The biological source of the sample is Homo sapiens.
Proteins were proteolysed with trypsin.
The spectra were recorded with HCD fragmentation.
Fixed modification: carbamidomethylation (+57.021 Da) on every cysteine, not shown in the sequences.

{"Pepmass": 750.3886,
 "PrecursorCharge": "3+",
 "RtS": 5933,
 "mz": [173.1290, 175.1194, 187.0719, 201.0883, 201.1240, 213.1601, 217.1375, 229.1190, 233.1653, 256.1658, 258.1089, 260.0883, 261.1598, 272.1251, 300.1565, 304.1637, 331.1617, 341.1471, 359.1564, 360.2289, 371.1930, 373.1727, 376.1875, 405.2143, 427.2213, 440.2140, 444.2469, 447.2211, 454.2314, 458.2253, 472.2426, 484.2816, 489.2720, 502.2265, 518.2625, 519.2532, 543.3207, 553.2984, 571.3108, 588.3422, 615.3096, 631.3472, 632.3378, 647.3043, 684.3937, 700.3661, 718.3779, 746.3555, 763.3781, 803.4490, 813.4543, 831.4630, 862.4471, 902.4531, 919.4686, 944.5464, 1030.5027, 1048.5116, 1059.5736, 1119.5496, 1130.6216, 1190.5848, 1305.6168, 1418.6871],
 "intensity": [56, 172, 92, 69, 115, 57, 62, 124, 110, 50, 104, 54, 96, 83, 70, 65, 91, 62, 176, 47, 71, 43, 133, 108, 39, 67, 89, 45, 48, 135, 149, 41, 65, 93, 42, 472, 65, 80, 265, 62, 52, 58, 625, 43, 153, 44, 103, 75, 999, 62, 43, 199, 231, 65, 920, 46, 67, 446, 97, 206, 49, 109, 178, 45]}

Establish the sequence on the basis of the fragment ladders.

Charge 3+ and m/z 750.3886 put the neutral mass of the precursor at 2248.144 Da.

Stepping through the y ions from the C-terminus, beginning from water plus a proton (19.018):
y1 175.1194: +156.1016 = R
y2 304.1637: +129.0443 = E
y3 405.2143: +101.0506 = T
y4 519.2532: +114.0389 = N
y5 632.3378: +113.0846 = L/I
y6 763.3781: +131.0403 = M
y7 862.4471: +99.0690 = V
y8 919.4686: +57.0215 = G
y9 1048.5116: +129.0430 = E
y10 1119.5496: +71.0380 = A
y11 1190.5848: +71.0352 = A
y12 1305.6168: +115.0320 = D
y13 1418.6871: +113.0703 = L/I
The gap from the last y ion to the whole peptide (MH+) is 830.46, which corresponds to a stretch that the mass alone does not identify

b-ion series, N-terminus onward, starting at 1.007 (a proton):
b2 201.1240: +200.1167 = a gap that fits L/I + S, or T + V (order open)
b4 373.1727: +172.0487 = a gap that fits D + G (order open)
b5 472.2426: +99.0699 = V
b6 571.3108: +99.0682 = V
b7 684.3937: +113.0829 = L/I
b8 831.4630: +147.0693 = F
b9 944.5464: +113.0834 = L/I
b10 1059.5736: +115.0272 = D
b11 1130.6216: +71.0480 = A

Partial sequence: <gap 200.1167><gap 172.0487>VVLFLDAAEGVMLNTER. Mass does not tell L from I, so L stands for either.

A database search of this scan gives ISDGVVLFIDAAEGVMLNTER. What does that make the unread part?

- IS: calculated 200.116, observed 200.1167
- DG: calculated 172.048, observed 172.0487
Whole peptide: calculated 2248.141 Da, measured 2248.144.

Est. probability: 99%
Peak assignments: y1 (175.1194), y2 (304.1637), y3 (405.2143), y4 (519.2532), y5 (632.3378), y6 (763.3781), y7 (862.4471), y8 (919.4686), y9 (1048.5116), y10 (1119.5496), y11 (1190.5848), y12 (1305.6168), y13 (1418.6871), b2 (201.1240), b4 (373.1727), b5 (472.2426), b6 (571.3108), b7 (684.3937), b8 (831.4630), b9 (944.5464), b10 (1059.5736), b11 (1130.6216), y4-NH3 (502.2265), y5-NH3 (615.3096), y6-NH3 (746.3555), y9-H2O (1030.5027), b5-H2O (454.2314), b6-H2O (553.2984), b8-H2O (813.4543), a2 (173.1290), a5 (444.2469), DA internal (187.0719), AE internal (201.0883), VL internal (213.1601), ID internal (229.1190), LF-CO internal (233.1653), GVV internal (256.1658), DAA internal (258.1089), SDG internal (260.0883), LF internal (261.1598), DGV internal (272.1251), IDA internal (300.1565), SDGV internal (359.1564), VLF internal (360.2289), DGVV internal (371.1930), FID internal (376.1875), LNTE internal (458.2253), LFID internal (489.2720)